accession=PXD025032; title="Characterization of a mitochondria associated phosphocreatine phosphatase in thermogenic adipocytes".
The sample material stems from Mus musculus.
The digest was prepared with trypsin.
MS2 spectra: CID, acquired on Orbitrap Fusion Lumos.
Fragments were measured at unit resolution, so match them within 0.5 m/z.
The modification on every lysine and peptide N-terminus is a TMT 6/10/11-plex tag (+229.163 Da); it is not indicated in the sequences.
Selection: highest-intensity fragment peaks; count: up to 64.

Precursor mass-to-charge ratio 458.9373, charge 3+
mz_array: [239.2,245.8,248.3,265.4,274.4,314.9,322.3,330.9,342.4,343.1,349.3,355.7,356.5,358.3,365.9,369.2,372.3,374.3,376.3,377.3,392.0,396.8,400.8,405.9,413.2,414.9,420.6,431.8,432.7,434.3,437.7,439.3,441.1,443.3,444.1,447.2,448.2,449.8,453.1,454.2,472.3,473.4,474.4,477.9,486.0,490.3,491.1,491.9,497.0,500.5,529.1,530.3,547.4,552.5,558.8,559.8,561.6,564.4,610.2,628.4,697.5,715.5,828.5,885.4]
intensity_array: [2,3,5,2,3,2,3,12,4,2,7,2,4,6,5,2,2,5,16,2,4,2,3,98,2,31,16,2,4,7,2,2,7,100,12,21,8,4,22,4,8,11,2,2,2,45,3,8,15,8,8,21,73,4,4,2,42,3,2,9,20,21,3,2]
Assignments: {"376.3": "y1 +K", "490.3": "y2 +N", "547.4": "y3 +G", "330.9": "y4++ +L", "374.3": "y5++ +S", "628.4": "b4", "715.5": "b5 +S", "828.5": "b6 +L", "414.9": "b6++", "443.3": "b7++ +G", "500.5": "b8++ +N", "472.3": "y2-H2O", "473.4": "y2-NH3", "530.3": "y3-NH3", "697.5": "b5-H2O", "405.9": "b6-H2O++", "453.1": "precursor-H2O+++", "377.3": "y1 iso1", "474.4": "y2-NH3 iso1"}
Sequences that fit:
* ETPASLGNK (very strong)
Mods: only the fixed ones
Chemical formula: C54[13C]8H105N13[15N]2O19
Monoisotopic mass: 1373.7920 Da
Intensity explained: 67%
Bonds covered: 5 of 8
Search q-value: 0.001
Precursor neutral mass: 1373.790 Da
Order not shown by the fragments: E1-A4